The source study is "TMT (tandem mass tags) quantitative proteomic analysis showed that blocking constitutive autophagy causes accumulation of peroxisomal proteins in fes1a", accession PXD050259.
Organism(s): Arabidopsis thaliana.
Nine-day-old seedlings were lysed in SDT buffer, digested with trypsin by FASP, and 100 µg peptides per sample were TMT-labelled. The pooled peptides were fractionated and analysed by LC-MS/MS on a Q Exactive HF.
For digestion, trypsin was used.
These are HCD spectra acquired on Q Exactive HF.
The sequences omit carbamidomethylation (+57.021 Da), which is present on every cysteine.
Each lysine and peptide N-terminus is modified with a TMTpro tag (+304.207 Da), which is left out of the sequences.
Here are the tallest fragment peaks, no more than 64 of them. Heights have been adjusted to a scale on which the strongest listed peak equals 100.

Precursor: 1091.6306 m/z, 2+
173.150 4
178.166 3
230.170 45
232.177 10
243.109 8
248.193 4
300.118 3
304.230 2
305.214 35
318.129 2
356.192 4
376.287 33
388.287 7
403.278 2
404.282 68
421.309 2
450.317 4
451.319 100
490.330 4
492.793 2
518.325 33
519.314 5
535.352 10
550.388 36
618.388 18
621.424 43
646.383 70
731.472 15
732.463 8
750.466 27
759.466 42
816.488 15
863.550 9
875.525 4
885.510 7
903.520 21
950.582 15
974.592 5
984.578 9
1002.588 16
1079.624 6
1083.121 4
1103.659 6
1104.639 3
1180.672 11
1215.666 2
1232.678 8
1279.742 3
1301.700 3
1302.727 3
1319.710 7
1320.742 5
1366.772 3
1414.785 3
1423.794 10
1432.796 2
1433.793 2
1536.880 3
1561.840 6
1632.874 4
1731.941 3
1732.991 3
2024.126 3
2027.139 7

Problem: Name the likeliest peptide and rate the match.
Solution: VNQIGSVTESIEAVK, 99%

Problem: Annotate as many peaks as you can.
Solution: [(243.109, "internal NQ"), (300.118, "internal TES-H2O"), (305.214, "tag ion"), (318.129, "internal TES"), (356.192, "internal NQI"), (376.287, "a1"), (404.282, "b1"), (451.319, "y1"), (490.330, "a2"), (518.325, "b2"), (550.388, "y2"), (618.388, "a3"), (621.424, "y3"), (646.383, "b3"), (731.472, "a4"), (732.463, "y4-H2O"), (750.466, "y4"), (759.466, "b4"), (816.488, "b5"), (863.550, "y5"), (875.525, "a6"), (885.510, "b6-H2O"), (903.520, "b6"), (950.582, "y6"), (974.592, "a7"), (984.578, "b7-H2O"), (1002.588, "b7"), (1079.624, "y7"), (1083.121, "prec-NH3 2+"), (1180.672, "y8"), (1232.678, "b9"), (1279.742, "y9"), (1301.700, "b10-H2O"), (1319.710, "b10"), (1366.772, "y10"), (1414.785, "b11-H2O"), (1423.794, "y11"), (1432.796, "b11"), (1433.793, "b11 M+1"), (1536.880, "y12"), (1561.840, "b12"), (1632.874, "b13"), (1731.941, "b14")]